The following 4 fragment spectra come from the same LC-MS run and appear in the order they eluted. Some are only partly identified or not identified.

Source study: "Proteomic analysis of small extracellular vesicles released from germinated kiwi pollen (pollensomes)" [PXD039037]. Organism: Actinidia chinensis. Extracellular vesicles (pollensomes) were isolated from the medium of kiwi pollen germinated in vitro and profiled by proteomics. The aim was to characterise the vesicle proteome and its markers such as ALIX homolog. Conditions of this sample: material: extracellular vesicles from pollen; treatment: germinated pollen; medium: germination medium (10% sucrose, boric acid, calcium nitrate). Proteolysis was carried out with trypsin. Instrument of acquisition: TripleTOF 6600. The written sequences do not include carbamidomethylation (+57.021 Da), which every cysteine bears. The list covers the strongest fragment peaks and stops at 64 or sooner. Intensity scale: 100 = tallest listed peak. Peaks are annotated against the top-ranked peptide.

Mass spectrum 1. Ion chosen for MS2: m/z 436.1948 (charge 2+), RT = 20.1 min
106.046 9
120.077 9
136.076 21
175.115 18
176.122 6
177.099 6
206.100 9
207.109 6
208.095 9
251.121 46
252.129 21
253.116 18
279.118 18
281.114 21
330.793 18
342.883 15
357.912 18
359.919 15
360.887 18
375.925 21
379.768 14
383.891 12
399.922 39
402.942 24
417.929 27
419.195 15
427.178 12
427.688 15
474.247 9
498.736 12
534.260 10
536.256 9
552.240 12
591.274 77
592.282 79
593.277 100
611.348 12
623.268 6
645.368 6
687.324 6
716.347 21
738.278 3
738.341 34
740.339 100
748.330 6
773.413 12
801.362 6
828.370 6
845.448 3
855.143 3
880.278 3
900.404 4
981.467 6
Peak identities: no ion series assigned
Best candidate: unknown

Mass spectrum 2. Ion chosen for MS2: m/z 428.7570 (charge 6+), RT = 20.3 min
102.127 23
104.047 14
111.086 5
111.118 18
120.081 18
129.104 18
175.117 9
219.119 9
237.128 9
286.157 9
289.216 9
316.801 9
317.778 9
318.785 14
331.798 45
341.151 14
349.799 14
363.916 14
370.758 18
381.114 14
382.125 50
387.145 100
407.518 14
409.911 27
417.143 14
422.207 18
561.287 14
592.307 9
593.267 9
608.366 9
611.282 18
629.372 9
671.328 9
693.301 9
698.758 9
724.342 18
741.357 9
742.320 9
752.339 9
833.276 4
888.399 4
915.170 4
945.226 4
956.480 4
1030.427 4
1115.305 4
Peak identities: no ion series assigned
Best candidate: unknown

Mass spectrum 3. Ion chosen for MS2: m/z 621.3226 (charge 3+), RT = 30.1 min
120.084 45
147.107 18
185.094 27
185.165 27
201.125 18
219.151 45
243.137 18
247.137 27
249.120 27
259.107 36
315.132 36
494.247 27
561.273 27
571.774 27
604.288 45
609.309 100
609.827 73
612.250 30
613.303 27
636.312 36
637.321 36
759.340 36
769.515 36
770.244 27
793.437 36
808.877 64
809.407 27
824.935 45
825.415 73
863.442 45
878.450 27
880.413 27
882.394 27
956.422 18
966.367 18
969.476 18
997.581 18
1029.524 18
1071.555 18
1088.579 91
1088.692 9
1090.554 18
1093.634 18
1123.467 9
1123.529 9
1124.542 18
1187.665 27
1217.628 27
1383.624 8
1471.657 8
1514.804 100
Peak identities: 120.084 imm. F, 249.120 a2, 259.107 b2-H2O, 609.309 y10(2+), 636.312 y5, 863.442 y7, 1217.628 y10, 1514.804 y13
Best candidate: EFAPSIPEKNISCLTR
How sure: 0.80
Next best: anything else (0.20)

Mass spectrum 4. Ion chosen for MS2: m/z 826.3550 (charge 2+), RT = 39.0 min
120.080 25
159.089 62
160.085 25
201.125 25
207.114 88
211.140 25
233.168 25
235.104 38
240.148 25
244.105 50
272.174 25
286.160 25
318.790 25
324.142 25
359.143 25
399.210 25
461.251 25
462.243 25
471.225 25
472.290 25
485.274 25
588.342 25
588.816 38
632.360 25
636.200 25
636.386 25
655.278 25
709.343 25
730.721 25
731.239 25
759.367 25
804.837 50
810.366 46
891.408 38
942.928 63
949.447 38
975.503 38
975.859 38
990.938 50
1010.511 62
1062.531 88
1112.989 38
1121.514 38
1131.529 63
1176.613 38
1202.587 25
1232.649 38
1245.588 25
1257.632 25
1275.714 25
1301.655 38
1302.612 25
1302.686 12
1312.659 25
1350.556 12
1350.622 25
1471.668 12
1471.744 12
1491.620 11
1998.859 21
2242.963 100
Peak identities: no ion series assigned
Best candidate: no confident match